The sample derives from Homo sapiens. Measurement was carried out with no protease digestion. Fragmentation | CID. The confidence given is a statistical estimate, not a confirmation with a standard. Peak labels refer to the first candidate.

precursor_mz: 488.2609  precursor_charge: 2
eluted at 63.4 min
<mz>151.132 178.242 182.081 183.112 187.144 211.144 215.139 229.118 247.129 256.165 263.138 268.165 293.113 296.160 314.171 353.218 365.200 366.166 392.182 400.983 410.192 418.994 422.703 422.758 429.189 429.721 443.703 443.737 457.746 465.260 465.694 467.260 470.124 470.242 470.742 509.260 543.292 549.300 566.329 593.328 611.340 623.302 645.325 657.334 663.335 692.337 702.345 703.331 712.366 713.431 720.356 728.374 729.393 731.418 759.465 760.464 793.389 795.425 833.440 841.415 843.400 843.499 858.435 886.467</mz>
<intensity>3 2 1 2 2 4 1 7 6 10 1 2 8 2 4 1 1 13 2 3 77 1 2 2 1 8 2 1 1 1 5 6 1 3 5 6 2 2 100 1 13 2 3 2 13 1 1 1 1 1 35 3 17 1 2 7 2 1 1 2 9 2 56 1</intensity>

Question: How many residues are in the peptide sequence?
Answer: Residues: 9.

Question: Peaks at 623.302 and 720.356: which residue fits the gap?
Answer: Delta = 97.054; match: proline (P) (residue mass 97.053).

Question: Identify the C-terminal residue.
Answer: V = valine.

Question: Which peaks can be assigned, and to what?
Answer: 247.129 y2 +EV, 410.192 y3 +Y, 509.260 y4 +V, 623.302 y5 +N, 720.356 y6 +P, 833.440 y7 +L, 256.165 b3 +AAL, 353.218 b4 +P, 467.260 b5 +N, 566.329 b6 +V, 729.393 b7 +Y, 858.435 b8 +E, 229.118 y2-H2O, 392.182 y3-H2O, 702.345 y6-H2O, 703.331 y6-NH3, 886.467 y8-H2O, 549.300 b6-NH3, 712.366 b7-NH3, 841.415 b8-NH3, 211.144 int. LP, 263.138 int. VY, 293.113 int. YE

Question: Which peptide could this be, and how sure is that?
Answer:
  AALPNVYEV | very high, 99%

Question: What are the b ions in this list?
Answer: b3, b4, b5, b6, b7 and b8.

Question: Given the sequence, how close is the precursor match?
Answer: The mass error is -0.1 ppm, as the calculated m/z is 488.2609.

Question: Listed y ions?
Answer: y2, y3, y4, y5, y6 and y7.

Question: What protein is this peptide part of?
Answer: DNA replication licensing factor MCM5 (MCM5, P33992), residues 326 to 334.